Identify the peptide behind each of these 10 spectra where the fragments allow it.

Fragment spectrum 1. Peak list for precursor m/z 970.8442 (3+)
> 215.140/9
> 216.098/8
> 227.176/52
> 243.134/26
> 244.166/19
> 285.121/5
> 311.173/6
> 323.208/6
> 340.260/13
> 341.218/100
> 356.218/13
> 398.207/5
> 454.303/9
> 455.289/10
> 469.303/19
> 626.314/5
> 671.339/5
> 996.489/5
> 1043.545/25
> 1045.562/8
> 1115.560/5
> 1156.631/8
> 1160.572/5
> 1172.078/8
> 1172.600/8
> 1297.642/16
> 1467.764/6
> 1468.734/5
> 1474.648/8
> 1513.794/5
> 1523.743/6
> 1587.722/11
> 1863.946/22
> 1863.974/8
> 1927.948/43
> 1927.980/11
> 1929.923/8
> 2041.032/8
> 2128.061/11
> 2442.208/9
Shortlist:
1. IIIEVNTSLPSFEGLHDITM[Oxidation]TELPPK: 99%
Share of listed intensity explained: 74%
Cleavages seen: 13 of 25
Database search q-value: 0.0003
Peak assignments: 341.22 y3, 227.18 b2, 1927.95 y17, 243.13 int(IE), 1863.95 y17-CH4SO, 469.30 b4, 244.17 y2, 1297.64 y11, 356.22 int(IIE), 340.26 b3, 2128.06 y19, 455.29 int(IIEV), 2442.21 y22, 215.14 int(IT), 454.30 y4, 2041.03 y18, 1045.56 y9, 216.10 int(NT), 1172.08 y21++, 323.21 y3-H2O, 1467.76 y13

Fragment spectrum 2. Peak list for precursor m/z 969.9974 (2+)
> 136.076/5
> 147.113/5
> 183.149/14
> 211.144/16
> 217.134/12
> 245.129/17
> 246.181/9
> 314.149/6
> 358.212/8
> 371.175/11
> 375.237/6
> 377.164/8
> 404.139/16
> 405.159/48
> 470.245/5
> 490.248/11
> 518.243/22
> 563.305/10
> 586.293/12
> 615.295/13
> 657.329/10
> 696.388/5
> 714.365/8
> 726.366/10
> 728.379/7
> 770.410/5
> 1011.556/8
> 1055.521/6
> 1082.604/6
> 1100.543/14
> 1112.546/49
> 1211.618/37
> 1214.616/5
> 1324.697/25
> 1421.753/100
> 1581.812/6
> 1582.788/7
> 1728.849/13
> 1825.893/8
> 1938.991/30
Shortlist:
1. IPFC[Carbamidomethyl]PIVGSEIYSTEVK: 99%
Share of listed intensity explained: 84%
Cleavages seen: 13 of 16
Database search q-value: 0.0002
Peak assignments: 1421.75 y13, 1112.55 y10, 405.16 int(PFC[Carbamidomethyl]), 1211.62 y11, 1938.99 parent, 1324.70 y12, 518.24 b4, 245.13 int(PF), 211.14 b2, 1100.54 b10, 183.15 a2, 615.30 b5, 1728.85 y15, 217.13 int(PF-CO), 490.25 a4, 371.18 int(C[Carbamidomethyl]PI), 563.31 y5, 726.37 y6, 246.18 y2, 358.21 b3, 714.37 int(PFC[Carbamidomethyl]PIV), 1825.89 y16, 728.38 b6, 1055.52 y9, 147.11 y1, 136.08 Imm-Y, 470.25 int(C[Carbamidomethyl]PIV)

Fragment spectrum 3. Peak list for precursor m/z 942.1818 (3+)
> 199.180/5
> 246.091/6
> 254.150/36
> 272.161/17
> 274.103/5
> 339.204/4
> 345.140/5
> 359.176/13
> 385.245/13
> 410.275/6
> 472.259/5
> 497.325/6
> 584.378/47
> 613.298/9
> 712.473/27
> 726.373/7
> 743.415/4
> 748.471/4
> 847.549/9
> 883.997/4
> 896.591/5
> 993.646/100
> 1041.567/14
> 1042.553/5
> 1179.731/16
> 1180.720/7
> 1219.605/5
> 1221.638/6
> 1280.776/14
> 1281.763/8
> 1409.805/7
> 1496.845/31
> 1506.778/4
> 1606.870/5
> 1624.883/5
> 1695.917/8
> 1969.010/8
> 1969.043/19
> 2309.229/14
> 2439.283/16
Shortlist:
1. GTIIMNLLSDAAQSETWPAIKPQLVK: 99%
Share of listed intensity explained: 86%
Cleavages seen: 16 of 25
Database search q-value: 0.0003
Peak assignments: 993.65 y9, 584.38 y5, 254.15 b3-H2O, 1496.85 y13, 712.47 y6, 1969.04 y18, 272.16 b3, 1179.73 y10, 1280.78 y11, 1041.57 y19++, 2309.23 y21, 385.25 b4, 359.18 int(IMN), 613.30 b6-NH3, 1695.92 y15, 1409.81 y12, 726.37 b7-NH3, 246.09 int(MN), 497.33 y9++, 410.28 int(PAIK), 274.10 int(SDA), 1624.88 y14, 472.26 int(IIMN), 345.14 int(QSE), 1606.87 y14-H2O, 896.59 y8, 884.00 y16++, 339.20 int(PQL), 743.42 b7

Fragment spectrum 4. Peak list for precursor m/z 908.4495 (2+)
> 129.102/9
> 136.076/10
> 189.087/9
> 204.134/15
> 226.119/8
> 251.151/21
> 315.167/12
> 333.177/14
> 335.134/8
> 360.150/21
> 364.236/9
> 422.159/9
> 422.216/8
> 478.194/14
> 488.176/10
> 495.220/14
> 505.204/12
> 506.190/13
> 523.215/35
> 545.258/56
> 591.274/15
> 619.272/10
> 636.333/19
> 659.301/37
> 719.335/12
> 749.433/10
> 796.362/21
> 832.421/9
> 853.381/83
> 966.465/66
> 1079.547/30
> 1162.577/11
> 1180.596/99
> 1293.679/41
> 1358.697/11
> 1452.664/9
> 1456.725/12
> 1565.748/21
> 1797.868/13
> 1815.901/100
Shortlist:
1. TSGNYITIIGHNPDEGK: 99%
Share of listed intensity explained: 70%
Cleavages seen: 12 of 16
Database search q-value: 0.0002
Peak assignments: 1180.60 y11, 853.38 y8, 966.47 y9, 545.26 y5, 1293.68 y12, 659.30 y6, 523.22 b5, 1079.55 y10, 796.36 y7, 360.15 b4, 204.13 y2, 495.22 a5, 333.18 y3, 506.19 b5-NH3, 315.17 y3-H2O, 505.20 b5-H2O, 719.34 b7-H2O, 1162.58 y11-H2O, 136.08 Imm-Y, 619.27 b6-NH3, 832.42 b8-H2O, 129.10 y1-H2O, 189.09 b2, 335.13 int(GNY), 422.22 int(IGHN)

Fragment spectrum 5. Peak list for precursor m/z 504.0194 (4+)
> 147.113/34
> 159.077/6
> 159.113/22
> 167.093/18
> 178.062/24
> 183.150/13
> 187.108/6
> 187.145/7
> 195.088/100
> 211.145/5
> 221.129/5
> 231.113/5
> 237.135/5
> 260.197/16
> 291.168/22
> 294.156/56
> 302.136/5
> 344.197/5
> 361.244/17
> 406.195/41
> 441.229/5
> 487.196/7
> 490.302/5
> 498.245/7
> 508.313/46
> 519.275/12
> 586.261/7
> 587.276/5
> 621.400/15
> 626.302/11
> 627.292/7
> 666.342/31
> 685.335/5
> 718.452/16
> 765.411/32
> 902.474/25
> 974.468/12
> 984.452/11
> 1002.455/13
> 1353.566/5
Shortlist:
1. GHVFGEEQRPGTPLFTIK: 99%
Share of listed intensity explained: 54%
Cleavages seen: 11 of 17
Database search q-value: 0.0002
Peak assignments: 195.09 b2, 294.16 b3, 508.31 y4, 147.11 y1, 167.09 a2, 361.24 y3, 260.20 y2, 718.45 y6, 621.40 y5, 183.15 int(PL-CO), 498.25 b5, 627.29 b6, 159.08 int(GT), 490.30 y4-H2O, 441.23 b4, 211.15 int(PL), 237.14 int(HV)

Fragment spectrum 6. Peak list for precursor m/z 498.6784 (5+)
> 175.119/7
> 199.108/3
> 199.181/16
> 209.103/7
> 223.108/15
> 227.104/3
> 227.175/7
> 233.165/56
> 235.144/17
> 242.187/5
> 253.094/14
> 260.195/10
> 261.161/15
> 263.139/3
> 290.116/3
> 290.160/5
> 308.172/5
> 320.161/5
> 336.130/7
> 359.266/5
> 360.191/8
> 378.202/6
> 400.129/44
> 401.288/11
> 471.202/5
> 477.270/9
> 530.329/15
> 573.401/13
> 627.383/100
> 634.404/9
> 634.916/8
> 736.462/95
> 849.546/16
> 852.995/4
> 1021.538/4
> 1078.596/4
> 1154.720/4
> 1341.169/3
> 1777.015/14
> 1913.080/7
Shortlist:
1. GSYVGIHATGFRDFLLKPELLR: 90%
Share of listed intensity explained: 27%
Cleavages seen: 6 of 21
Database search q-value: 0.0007
Peak assignments: 627.38 y5, 530.33 y4, 401.29 y3, 1913.08 y16, 175.12 y1, 308.17 int(GIH), 320.16 int(YVG), 853.00 y14++, 290.12 b3-H2O

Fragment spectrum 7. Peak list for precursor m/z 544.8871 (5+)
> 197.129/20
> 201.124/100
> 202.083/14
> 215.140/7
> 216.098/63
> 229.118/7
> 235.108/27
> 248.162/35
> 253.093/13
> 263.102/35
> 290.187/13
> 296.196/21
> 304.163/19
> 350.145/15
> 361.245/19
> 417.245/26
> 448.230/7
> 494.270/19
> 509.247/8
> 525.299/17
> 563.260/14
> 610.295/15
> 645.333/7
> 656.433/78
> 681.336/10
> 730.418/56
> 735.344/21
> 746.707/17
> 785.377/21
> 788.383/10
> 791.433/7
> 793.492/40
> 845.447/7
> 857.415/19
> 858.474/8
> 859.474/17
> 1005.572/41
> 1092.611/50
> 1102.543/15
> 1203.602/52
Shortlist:
1. SQEDLKDKLEAASNVSPDHPVVITK: 90%
Share of listed intensity explained: 37%
Cleavages seen: 7 of 24
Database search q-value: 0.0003
Peak assignments: 656.43 y6, 216.10 b2, 1092.61 y10, 1005.57 y9, 793.49 y7, 248.16 y2, 296.20 int(PVV), 361.25 y3, 350.15 int(PDH), 645.33 int(PDHPVV)

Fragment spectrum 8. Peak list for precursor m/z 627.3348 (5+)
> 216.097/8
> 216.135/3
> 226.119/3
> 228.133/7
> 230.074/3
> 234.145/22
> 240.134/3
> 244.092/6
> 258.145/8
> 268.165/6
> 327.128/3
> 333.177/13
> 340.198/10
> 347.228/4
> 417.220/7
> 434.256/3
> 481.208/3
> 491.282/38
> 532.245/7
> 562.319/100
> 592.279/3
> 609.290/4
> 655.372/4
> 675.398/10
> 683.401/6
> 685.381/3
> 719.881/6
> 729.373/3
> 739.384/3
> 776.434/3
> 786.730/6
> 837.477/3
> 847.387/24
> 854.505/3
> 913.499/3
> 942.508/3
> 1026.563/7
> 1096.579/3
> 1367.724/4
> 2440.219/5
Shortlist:
1. TAPNKFEALAAHDAIVQAHGSLNTLAGSLSK: 60%
Peak assignments: 562.32 y6, 491.28 y5, 234.15 y2, 340.20 int(PNK), 675.40 y7, 216.10 int(NT), 258.15 int(GSL), 228.13 int(VQ), 2440.22 b24-H2O, 347.23 y3, 1096.58 b11-H2O, 434.26 y4, 240.13 int(GSL-H2O), 216.14 y2-H2O

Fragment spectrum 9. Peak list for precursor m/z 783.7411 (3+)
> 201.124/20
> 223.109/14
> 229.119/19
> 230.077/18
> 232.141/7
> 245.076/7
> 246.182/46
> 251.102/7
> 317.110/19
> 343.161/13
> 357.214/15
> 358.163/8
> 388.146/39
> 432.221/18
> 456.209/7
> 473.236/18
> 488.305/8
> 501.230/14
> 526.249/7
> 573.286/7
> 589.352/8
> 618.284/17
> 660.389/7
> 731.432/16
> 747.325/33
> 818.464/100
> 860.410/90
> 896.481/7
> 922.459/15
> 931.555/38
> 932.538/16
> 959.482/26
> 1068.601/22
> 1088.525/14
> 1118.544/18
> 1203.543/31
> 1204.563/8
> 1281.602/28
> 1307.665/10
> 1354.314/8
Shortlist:
1. ASNDLLNKDFYHLSAATLEVK: 99%
Share of listed intensity explained: 58%
Cleavages seen: 11 of 20
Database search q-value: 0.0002
Peak assignments: 818.46 y8, 246.18 y2, 388.15 b4, 931.56 y9, 1281.60 b11, 1068.60 y10, 201.12 int(LS), 229.12 int(DL), 317.11 int(SND), 1118.54 b10, 230.08 int(ND), 473.24 a5, 731.43 y7, 357.21 y3-H2O, 922.46 b17-H2O++, 501.23 b5, 343.16 int(NDL), 589.35 y5, 488.31 y4, 660.39 y6

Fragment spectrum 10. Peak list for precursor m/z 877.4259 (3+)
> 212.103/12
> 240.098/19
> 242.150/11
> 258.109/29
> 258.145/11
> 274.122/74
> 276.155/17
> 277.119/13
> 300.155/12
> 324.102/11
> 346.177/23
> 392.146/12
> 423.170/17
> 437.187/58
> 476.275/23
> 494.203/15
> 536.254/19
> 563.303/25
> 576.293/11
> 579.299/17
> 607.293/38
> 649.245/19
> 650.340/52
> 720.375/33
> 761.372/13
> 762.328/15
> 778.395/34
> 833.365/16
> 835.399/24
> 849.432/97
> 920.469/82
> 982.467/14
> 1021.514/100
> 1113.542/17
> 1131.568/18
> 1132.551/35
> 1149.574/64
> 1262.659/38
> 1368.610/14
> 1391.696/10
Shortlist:
1. LC[Carbamidomethyl]YVALDFEQEIQTAAQSSSLEK: 99%
Share of listed intensity explained: 89%
Cleavages seen: 18 of 22
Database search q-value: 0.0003
Peak assignments: 1021.51 y10, 849.43 y8, 920.47 y9, 274.12 b2, 1149.57 y11, 437.19 b3, 650.34 y6, 607.29 b5, 1262.66 y12, 1132.55 y11-NH3, 778.40 y7, 720.38 b6, 258.11 int(EQ), 563.30 y5, 835.40 b7, 476.28 y4, 536.25 b4, 240.10 int(EQ-H2O), 1131.57 y11-H2O, 276.16 y2, 423.17 int(C[Carbamidomethyl]YV), 579.30 a5, 1368.61 b11, 982.47 b8, 277.12 int(FE), 761.37 y7-NH3, 392.15 int(DFE), 300.16 int(ALD), 242.15 int(IQ), 258.15 y2-H2O, 324.10 int(C[Carbamidomethyl]Y), 1391.70 y13

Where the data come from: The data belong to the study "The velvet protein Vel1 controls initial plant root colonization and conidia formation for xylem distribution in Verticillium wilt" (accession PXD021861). Sample organism: Verticillium dahliae JR2. Proteolysis: trypsin. For these measurements the instrument was Q Exactive HF. Processing: isotope clusters collapsed and converted to charge 1; other peaks left as measured.